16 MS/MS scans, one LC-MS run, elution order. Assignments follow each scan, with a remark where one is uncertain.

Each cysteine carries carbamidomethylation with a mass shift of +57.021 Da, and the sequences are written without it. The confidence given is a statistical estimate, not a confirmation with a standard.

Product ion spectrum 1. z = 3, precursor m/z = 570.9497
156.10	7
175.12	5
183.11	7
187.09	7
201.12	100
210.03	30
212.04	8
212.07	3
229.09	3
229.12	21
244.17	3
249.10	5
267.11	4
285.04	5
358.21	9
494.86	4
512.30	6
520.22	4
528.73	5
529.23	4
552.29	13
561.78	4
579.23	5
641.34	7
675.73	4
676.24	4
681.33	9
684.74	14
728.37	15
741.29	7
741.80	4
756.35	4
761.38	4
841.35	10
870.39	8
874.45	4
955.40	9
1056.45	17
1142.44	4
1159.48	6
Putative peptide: NNLHNYNISETVHR (confidence 90%)
Modifications: none
Intensity explained: 13%
Bond coverage: 7 of 13
Assigned peaks:
175.12	y1
212.07	b2-17
229.09	b2
512.30	y4
641.34	y5
728.37	y6
756.35	b6
870.39	b7

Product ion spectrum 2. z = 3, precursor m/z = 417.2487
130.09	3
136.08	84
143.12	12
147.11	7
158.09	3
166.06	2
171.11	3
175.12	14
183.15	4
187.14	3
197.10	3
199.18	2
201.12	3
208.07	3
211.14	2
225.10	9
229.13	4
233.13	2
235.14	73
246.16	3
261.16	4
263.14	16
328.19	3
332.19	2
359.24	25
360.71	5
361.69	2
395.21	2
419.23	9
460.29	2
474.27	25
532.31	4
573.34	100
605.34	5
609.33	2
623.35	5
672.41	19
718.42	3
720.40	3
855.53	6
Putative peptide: GLSHPILISANK (confidence 90%)
Modifications: none
Intensity explained: 13%
Bond coverage: 8 of 11
Assigned peaks:
130.09	y1-17
143.12	a2
147.11	y1
171.11	b2
261.16	y2
332.19	y3
395.21	b4
419.23	y4
532.31	y5
605.34	b6
718.42	b7
855.53	y8
Probable co-eluting peptide: YVVDIAR, 2+, precursor 418.24. Ions: y1 175.12, y2 246.16, b2 263.14, y3 359.24, y4 474.27, y5 573.34, y6 672.41

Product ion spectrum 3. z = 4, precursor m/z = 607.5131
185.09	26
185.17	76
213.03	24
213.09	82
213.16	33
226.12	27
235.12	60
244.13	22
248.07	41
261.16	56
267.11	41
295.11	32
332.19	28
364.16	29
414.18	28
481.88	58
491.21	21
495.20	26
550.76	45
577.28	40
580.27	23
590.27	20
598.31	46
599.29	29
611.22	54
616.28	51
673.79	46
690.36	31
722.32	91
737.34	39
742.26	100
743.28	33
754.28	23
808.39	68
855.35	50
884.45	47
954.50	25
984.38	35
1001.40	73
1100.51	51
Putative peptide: SCPHEMIEPDMSEGHINMANK (confidence 99%)
Modifications: only the fixed ones
Intensity explained: 62%
Bond coverage: 13 of 20
Assigned peaks:
185.09	int(PD-28)
213.09	int(PD)
235.12	int(PH)
244.13	y2-17
248.07	b2
261.16	y2
332.19	y3
364.16	int(PHE)
481.88	y13^3+
495.20	int(PHEM)
550.76	y10^2+
577.28	y5
611.22	b5
616.28	y11^2+
673.79	y12^2+
690.36	y6
722.32	y13^2+
742.26	b6
855.35	b7
884.45	y8
984.38	b8
1100.51	y10

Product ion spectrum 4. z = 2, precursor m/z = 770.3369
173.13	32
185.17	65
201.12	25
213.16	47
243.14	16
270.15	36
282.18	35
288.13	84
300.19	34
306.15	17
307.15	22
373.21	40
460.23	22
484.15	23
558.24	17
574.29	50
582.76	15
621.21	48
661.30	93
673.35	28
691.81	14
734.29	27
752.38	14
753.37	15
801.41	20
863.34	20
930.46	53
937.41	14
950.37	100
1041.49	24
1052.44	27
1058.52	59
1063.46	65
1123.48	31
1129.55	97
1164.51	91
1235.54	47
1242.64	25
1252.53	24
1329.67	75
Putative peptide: SSIEADFEPQECK (confidence 99%)
Modifications: only the fixed ones
Intensity explained: 16%
Bond coverage: 6 of 12
Assigned peaks:
270.15	b3-18
307.15	y2
661.30	y5
937.41	y7
1052.44	y8
1123.48	y9
1252.53	y10

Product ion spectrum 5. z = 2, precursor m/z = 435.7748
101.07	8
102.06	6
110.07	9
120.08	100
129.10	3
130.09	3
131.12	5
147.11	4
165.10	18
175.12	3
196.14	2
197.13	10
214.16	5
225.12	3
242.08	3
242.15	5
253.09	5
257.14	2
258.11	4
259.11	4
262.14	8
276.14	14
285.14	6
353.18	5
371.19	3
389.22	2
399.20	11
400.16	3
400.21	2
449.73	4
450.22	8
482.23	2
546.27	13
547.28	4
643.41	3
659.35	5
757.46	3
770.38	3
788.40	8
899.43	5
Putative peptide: INLELLR (confidence 65%); else INIELLR (confidence 20%); else another sequence or form (confidence 15%)
Assigned peaks (top candidate):
102.06	E immonium
175.12	y1
643.41	y5
757.46	y6
Probable co-eluting peptide: FQIQEIFHDK, 3+, precursor 435.56. Ions: y1 147.11, y2 262.14, b2 276.14, b3 389.22, y3 399.20, y4 546.27, y5 659.35, y6 788.40

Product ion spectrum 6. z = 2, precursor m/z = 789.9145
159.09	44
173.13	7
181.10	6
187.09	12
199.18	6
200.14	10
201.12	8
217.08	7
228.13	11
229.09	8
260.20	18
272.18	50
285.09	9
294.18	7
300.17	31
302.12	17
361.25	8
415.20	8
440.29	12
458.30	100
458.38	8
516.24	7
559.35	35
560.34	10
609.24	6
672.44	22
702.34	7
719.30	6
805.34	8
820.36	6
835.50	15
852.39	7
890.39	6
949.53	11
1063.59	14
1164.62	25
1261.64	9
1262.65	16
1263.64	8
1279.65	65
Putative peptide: IWDTNNYLTPTLK (confidence 99%)
Modifications: none
Intensity explained: 75%
Bond coverage: 10 of 12
Assigned peaks:
159.09	W immonium
217.08	int(DT)
229.09	int(NN)
260.20	y2
272.18	a2
300.17	b2
302.12	int(WD)
361.25	y3
415.20	b3
440.29	y4-18
458.30	y4
516.24	b4
559.35	y5
672.44	y6
835.50	y7
949.53	y8
1063.59	y9
1164.62	y10
1261.64	y11-18
1279.65	y11

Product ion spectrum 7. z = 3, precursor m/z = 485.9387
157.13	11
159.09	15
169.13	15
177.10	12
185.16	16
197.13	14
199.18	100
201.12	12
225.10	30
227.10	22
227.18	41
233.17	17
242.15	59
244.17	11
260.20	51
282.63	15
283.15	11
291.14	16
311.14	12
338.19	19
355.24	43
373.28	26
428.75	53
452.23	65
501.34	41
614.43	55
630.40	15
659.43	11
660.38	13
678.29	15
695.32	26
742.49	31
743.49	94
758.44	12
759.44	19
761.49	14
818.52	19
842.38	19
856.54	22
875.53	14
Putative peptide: HSLNEGGFLQIIK (confidence 99%)
Modifications: none
Intensity explained: 42%
Bond coverage: 10 of 12
Assigned peaks:
225.10	b2
260.20	y2
282.63	b5-17^2+
291.14	b5^2+
311.14	b6-17^2+
338.19	b3
355.24	int(LQI)
373.28	y3
452.23	b4
501.34	y4
614.43	y5
695.32	b7
761.49	y6
818.52	y7
842.38	b8
875.53	y8

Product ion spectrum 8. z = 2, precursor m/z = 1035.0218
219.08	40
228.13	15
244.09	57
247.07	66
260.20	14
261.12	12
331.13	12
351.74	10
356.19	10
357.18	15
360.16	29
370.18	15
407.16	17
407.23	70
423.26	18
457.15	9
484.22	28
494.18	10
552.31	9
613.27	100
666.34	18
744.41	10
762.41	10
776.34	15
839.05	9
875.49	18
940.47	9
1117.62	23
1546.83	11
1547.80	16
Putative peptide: DMIYTNDVEIIQNIPYK (confidence 90%)
Modifications: none
Intensity explained: 42%
Bond coverage: 7 of 16
Assigned peaks:
219.08	a2
247.07	b2
331.13	int(TND)
356.19	int(IQN)
360.16	b3
407.23	y3
762.41	y6
875.49	y7
1117.62	y9
1546.83	y13

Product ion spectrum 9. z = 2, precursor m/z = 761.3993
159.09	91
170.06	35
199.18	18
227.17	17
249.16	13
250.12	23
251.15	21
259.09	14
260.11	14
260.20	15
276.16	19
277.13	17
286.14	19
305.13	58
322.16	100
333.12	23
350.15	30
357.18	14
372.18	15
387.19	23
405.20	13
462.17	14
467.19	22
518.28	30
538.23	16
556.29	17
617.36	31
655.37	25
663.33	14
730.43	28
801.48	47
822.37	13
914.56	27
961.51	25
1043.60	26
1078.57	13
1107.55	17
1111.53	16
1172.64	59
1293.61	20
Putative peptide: WYEEIAIVIEEK (confidence 99%)
Modifications: none
Intensity explained: 51%
Bond coverage: 9 of 11
Assigned peaks:
159.09	W immonium
259.09	int(EE)
276.16	y2
322.16	a2
350.15	b2
387.19	y3-18
405.20	y3
518.28	y4
617.36	y5
730.43	y6
801.48	y7
914.56	y8
1043.60	y9
1172.64	y10

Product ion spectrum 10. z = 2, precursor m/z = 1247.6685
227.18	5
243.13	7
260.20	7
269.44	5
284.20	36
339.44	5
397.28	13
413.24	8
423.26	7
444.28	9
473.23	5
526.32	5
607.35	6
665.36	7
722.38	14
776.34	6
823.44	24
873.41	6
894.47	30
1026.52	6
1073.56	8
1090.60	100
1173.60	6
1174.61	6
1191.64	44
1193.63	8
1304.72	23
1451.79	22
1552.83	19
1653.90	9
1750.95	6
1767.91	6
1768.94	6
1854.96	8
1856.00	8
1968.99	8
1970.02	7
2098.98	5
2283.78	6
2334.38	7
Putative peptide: GIIIENSNTTFLTPVATGNQYLK (confidence 99%)
Modifications: none
Intensity explained: 80%
Bond coverage: 17 of 22
Assigned peaks:
227.18	int(II)
243.13	int(IE)
260.20	y2
284.20	b3
397.28	b4
423.26	y3
526.32	b5
665.36	y5
722.38	y6
823.44	y7
894.47	y8
1026.52	b10-17
1073.56	y10-17
1090.60	y10
1174.61	y11-17
1191.64	y11
1304.72	y12
1451.79	y13
1552.83	y14
1653.90	y15
1767.91	y16
1854.96	y17
1968.99	y18

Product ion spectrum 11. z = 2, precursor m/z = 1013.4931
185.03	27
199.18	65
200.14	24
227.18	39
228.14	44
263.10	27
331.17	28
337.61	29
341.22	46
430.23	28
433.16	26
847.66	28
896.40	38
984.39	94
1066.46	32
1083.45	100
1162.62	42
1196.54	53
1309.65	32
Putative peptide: LLNFDNLLVDSDNYDQK (confidence 90%)
Modifications: none
Intensity explained: 65%
Bond coverage: 6 of 16
Assigned peaks:
199.18	a2
200.14	int(LN-28)
227.18	b2
228.14	int(LN)
263.10	int(FD)
341.22	b3
984.39	y8
1083.45	y9
1196.54	y10
1309.65	y11

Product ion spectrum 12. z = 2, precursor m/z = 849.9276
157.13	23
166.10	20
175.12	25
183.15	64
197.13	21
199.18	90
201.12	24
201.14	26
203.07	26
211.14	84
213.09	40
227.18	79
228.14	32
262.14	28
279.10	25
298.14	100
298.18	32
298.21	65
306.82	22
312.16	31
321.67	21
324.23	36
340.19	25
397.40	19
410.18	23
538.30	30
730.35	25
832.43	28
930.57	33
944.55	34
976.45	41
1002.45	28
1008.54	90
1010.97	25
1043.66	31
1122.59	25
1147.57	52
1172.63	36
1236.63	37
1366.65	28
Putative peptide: DSLFNNPLM(ox)ILYDK (confidence 90%)
Modifications: oxidation on M9
Intensity explained: 24%
Bond coverage: 6 of 13
Assigned peaks:
203.07	b2
262.14	y2
298.14	b3-18
538.30	y4
944.55	y8-64
1008.54	y8
1122.59	y9
1236.63	y10

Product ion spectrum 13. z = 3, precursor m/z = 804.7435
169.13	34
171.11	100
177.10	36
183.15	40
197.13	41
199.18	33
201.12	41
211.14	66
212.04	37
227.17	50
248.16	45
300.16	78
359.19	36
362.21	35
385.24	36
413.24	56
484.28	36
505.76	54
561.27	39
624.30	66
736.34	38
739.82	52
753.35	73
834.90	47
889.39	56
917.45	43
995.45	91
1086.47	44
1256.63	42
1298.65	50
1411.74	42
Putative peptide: GLEILAFPTSQFLNQEFDNTK (confidence 90%)
Modifications: none
Intensity explained: 43%
Bond coverage: 9 of 20
Assigned peaks:
171.11	b2
248.16	y2
300.16	b3
362.21	y3
385.24	a4
413.24	b4
561.27	int(PTSQF)
624.30	y5
753.35	y6
834.90	y14^2+
995.45	y8

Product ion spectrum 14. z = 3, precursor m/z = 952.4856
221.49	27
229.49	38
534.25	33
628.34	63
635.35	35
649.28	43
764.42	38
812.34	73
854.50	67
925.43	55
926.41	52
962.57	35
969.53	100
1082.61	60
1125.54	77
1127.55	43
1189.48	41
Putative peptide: RTELQLIDITEDGFVSLLYDNGDTK (confidence 90%)
Modifications: none
Intensity explained: 65%
Bond coverage: 9 of 24
Assigned peaks:
534.25	y5
628.34	b5
649.28	y6
812.34	y7
854.50	b7
925.43	y8
969.53	b8
1082.61	b9
1125.54	y10

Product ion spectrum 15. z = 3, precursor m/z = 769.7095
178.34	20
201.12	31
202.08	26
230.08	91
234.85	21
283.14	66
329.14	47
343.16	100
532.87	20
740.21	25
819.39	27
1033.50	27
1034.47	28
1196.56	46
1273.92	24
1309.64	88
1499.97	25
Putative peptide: NDLVDINDVLYDVVNMYHR (confidence 90%)
Modifications: none
Intensity explained: 64%
Bond coverage: 6 of 18
Assigned peaks:
202.08	a2
230.08	b2
329.14	int(NDV)
343.16	b3
819.39	y6
1033.50	y8
1196.56	y9
1309.64	y10

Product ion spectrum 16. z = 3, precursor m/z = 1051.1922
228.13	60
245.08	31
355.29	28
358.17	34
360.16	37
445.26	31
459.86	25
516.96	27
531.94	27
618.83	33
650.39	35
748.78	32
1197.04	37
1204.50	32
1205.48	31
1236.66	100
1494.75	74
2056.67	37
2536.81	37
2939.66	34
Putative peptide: EDIFNENENVILNIEEPFDINNYIIK (confidence 60%); else another sequence or form (confidence 40%)
Assigned peaks:
228.13	int(LN)
245.08	b2
358.17	b3
360.16	int(PFD)
618.83	y10^2+
650.39	y5
1204.50	b10
1236.66	y10
1494.75	y12

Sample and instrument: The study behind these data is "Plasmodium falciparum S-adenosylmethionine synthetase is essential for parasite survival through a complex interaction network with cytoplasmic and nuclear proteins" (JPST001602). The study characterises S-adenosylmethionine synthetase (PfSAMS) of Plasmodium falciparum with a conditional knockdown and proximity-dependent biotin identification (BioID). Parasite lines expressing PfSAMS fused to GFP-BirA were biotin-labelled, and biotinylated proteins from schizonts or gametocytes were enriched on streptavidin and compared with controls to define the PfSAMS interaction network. Biotin labelling (50 µM); streptavidin bead enrichment; SP3 tryptic digestion; nanoLC on HSS-T3 C18 with a 40-min gradient; Orbitrap Exploris 480 positive-mode DDA Top10; label-free quantification in MaxQuant; three technical replicates. The sample: organism: Plasmodium falciparum; strain: NF54; extract: streptavidin pull-down of biotinylated proteins; method: nanoLC-MS/MS Orbitrap Exploris 480 DDA positive mode. Enzymatic digestion was performed using trypsin. Fragmented by HCD.